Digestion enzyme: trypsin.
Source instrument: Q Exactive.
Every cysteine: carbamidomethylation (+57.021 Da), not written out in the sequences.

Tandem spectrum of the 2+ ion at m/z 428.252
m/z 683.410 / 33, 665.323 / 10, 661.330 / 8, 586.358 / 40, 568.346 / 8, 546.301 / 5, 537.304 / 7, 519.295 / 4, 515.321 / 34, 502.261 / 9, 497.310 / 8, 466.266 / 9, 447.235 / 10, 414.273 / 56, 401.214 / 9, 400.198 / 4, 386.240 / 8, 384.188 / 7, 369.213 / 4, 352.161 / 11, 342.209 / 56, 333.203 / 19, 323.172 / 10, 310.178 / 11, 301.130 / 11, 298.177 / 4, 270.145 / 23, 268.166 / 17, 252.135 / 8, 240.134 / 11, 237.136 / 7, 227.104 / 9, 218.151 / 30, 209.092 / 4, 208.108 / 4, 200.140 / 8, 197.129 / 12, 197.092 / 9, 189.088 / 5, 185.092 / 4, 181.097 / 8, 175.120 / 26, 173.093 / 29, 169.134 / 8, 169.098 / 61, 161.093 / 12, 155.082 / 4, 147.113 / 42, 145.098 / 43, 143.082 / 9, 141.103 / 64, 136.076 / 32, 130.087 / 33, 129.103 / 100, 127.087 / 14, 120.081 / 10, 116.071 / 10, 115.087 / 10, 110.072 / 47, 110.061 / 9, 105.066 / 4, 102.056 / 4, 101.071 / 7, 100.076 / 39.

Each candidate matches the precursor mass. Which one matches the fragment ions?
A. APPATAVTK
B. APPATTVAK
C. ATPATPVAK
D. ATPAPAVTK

C
Series b and y, matched ions: 2 for A, 3 for B, 9 for C and 7 for D.

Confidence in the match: 0.99
Annotation: y1-H2O+ = 129.10, y1-NH3+ = 130.09, internal-PA-CO = 141.10, a2+ = 145.10, y1+ = 147.11, b2-H2O+ = 155.08, internal-PA = 169.10, internal-PV-CO = 169.13, b2+ = 173.09, internal-PV = 197.13, y2-H2O+ = 200.14, y2+ = 218.15, b3-H2O+ = 252.14, internal-PVA = 268.17, b3+ = 270.15, internal-TPV = 298.18, b4-H2O+ = 323.17, y7-H2O++ = 333.20, y7++ = 342.21, internal-ATPV = 369.21, y4+ = 414.27, internal-PATPV = 466.27, y5-H2O+ = 497.31, y5+ = 515.32, internal-PATPVA = 537.30, y6-H2O+ = 568.35, y6+ = 586.36, y7+ = 683.41